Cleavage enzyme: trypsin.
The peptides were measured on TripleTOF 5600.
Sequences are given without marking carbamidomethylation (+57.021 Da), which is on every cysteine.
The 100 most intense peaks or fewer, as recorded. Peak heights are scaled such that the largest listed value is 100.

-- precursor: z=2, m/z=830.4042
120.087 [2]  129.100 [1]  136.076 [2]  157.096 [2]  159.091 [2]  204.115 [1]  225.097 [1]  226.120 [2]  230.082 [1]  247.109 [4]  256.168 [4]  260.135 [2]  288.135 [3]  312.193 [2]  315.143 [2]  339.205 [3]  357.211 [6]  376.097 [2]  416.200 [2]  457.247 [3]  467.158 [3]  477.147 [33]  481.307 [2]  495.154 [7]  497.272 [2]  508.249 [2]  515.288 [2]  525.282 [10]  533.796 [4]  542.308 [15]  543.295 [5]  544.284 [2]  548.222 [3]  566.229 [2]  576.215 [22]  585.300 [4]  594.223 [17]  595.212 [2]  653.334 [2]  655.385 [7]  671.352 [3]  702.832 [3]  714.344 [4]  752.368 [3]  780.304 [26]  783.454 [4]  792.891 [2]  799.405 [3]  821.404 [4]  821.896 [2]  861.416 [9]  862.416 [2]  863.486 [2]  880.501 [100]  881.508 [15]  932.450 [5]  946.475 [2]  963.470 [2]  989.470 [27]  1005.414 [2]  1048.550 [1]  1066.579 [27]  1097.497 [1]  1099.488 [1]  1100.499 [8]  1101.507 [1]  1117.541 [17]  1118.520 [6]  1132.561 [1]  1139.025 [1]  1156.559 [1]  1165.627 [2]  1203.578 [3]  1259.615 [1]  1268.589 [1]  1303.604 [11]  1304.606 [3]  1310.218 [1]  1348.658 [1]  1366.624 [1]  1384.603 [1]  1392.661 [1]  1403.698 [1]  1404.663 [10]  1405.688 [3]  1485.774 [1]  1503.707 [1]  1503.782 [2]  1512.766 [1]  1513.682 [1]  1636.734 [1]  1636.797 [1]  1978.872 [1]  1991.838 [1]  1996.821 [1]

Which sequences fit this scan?
1) GVVTWQGAFEGAYFK, probability 90%

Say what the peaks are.
a2+ 129.100
Y immonium 136.076
b2+ 157.096
W immonium 159.091
b3+ 256.168
b4-H2O+ 339.205
b4+ 357.211
y3+ 457.247
b5-H2O+ 525.282
b5+ 543.295
y5+ 585.300
b6-H2O+ 653.334
b6+ 671.352
y12++ 702.832
y6+ 714.344
y13++ 752.368
y14-H2O++ 792.891
b8+ 799.405
p-H2O++ 821.404
y7+ 861.416
y7+ M+1 862.416
y8+ 932.450
b9+ 946.475
y9+ 989.470
y10-NH3+ 1100.499
y10-NH3+ M+1 1101.507
y10+ 1117.541
b11+ 1132.561
b12+ 1203.578
y11+ 1303.604
y11+ M+1 1304.606
b13+ 1366.624
y12+ 1404.663
y13+ 1503.707
b14+ 1513.682

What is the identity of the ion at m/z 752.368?
It is y13++ at m/z 752.368: the last 13 residues (VTWQGAFEGAYFK), charge 2+.

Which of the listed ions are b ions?
b2, b3, b4, b5, b6, b8, b9, b11, b12, b13 and b14.

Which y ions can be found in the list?
y3, y5, y6, y7, y8, y9, y10, y11, y12 and y13.

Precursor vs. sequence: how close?
Expected m/z 830.4119; deviation -9.3 ppm.